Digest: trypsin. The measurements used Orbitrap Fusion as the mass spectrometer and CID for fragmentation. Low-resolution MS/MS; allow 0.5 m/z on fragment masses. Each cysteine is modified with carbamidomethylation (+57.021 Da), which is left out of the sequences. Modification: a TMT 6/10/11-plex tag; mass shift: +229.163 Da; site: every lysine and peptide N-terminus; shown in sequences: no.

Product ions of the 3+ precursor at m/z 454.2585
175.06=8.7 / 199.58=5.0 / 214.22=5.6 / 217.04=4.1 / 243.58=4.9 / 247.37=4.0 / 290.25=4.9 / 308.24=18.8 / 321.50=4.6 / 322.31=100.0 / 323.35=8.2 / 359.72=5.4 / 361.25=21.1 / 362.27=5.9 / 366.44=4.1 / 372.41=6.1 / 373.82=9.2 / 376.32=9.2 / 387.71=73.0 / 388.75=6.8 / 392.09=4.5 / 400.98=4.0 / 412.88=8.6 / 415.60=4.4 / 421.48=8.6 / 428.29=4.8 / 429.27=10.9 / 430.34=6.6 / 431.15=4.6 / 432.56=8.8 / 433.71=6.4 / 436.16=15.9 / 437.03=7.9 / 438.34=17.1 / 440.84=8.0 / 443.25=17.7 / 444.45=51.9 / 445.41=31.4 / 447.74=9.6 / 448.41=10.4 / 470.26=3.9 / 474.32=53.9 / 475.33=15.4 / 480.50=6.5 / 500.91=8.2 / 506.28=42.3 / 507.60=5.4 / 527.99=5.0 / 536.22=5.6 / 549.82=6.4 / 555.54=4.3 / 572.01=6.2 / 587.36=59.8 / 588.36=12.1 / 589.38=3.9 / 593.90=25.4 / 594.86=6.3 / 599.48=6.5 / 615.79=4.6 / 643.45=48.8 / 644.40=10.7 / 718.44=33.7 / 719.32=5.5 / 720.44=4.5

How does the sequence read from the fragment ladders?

The uncharged mass of the precursor at m/z 454.2585 (3+) is 1359.754 Da.

y series, C-terminal end first, starting from the mass of water plus a proton (19.018):
y1 175.06: +156.04 = R
y2 290.25: +115.19 = D
y3 361.25: +71.00 = A
y4 474.32: +113.07 = L/I
y5 587.36: +113.04 = L/I
y6 718.44: +131.08 = M
Last y -> MH+ (whole peptide): 642.32 = a stretch of undetermined residues

Take a proton (1.007) as the start and read the b series from the N-terminus:
b2 506.28: +505.27 = a gap, perhaps E + F, or E + M(+15.99), or L/I + Y, after taking off the terminal +229.16
b3 643.45: +137.17 = H

Putting the steps together: {505.27}HMLLADR. This is not a full sequence. L is written for L/I.

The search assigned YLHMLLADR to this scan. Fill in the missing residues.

(tmt)-YL weighs 505.310, for the gap of 505.27.
Its calculated mass is 1359.754 Da, and the precursor gives 1359.754.

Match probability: 99%
Marked peaks: 175.06 = y1, 290.25 = y2, 322.31 = b3²⁺, 359.72 = y6²⁺, 361.25 = y3, 362.27 = y3 M+1, 387.71 = b4²⁺, 428.29 = y7²⁺, 444.45 = b5²⁺, 448.41 = prec-H2O³⁺, 474.32 = y4, 475.33 = y4 M+1, 500.91 = b6²⁺, 506.28 = b2, 587.36 = y5, 588.36 = y5 M+1, 593.90 = b8²⁺, 643.45 = b3, 644.40 = b3 M+1, 718.44 = y6, 719.32 = y6 M+1